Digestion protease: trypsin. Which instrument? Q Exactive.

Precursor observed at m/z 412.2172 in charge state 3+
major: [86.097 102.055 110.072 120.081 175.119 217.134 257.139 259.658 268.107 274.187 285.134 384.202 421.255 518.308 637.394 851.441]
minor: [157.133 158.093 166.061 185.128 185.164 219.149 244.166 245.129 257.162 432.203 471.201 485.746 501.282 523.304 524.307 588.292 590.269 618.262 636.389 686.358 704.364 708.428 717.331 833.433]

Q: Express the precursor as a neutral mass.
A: In daltons, 1233.630, from (m/z − 1.00728) × 3.

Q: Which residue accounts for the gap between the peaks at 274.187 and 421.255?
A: Observed 147.068, residue mass 147.068, matched to phenylalanine (F).

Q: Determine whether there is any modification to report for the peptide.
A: No, nothing to report.

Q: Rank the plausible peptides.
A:
1. VFHFGEPFVR	99%

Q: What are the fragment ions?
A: 102.06 (imm. E), 110.07 (imm. H), 120.08 (imm. F), 158.09 (y1-17), 175.12 (y1), 217.13 (int. PF-28), 219.15 (a2), 245.13 (int. PF), 257.14 (int. FH-28), 257.16 (y2-17), 259.66 (y4^2), 274.19 (y2), 285.13 (int. FH), 384.20 (b3), 421.26 (y3), 432.20 (int. FHF), 471.20 (int. HFGE), 485.75 (y8-18^2), 501.28 (y4-17), 518.31 (y4), 588.29 (b5), 686.36 (y6-18), 717.33 (b6), 833.43 (y7-18), 851.44 (y7)

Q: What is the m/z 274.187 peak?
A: m/z 274.187 is identified as y2, representing the last 2 residues (VR), charge 1+.

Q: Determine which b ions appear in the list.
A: b3, b5 and b6.

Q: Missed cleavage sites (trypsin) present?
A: No.

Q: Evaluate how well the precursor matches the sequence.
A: A theoretical m/z of 412.2171 puts the error at +0.2 ppm.